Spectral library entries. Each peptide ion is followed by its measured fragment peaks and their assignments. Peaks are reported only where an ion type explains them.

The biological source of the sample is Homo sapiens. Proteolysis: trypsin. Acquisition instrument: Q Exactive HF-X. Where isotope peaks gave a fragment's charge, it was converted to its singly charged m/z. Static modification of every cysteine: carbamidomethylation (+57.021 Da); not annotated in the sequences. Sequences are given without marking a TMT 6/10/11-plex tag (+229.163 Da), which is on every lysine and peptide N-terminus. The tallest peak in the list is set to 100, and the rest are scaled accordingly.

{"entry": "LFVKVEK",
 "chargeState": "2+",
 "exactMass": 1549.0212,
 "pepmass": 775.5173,
 "moz": [230.170,1550.030,343.254,315.259,376.276,604.393,1207.785,120.081,490.323,505.318,589.392,946.651,961.647,1045.720],
 "relInt": [100,80,38,26,14,5,5,4,4,3,3,3,3,2],
 "label": ["tag ion","p+","b1+","a1+","y1+","y3+","y6+","immonium F","b2+","y2+","b3+","b4+","y4+","b5+"]}
Est. probability: 99%

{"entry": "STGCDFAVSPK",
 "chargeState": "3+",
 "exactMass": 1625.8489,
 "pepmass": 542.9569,
 "moz": [750.330,120.081,473.329,376.276,560.361,237.168,897.398,230.170,968.435,635.302,659.429,475.271,317.203,940.441,869.402,418.250,730.466,187.108,607.308,133.043,143.118,159.113,276.065,171.113,400.239,258.145,732.318],
 "relInt": [100,64,62,40,32,23,22,18,18,11,11,8,6,6,6,5,4,3,3,3,2,2,2,2,1,1,1],
 "label": ["b5+","immonium F","y2+","y1+","y3+","y2++","b6+","tag ion","b7+","b4+","y4+","b3+","b1+","a7+","a6+","b2+","y5+","internal VS","a4+","immonium C(cam)","internal AV-CO","internal VS-CO","internal CD","internal AV","b2-H2O+","internal AVS","b5-H2O+"]}
Est. probability: 99%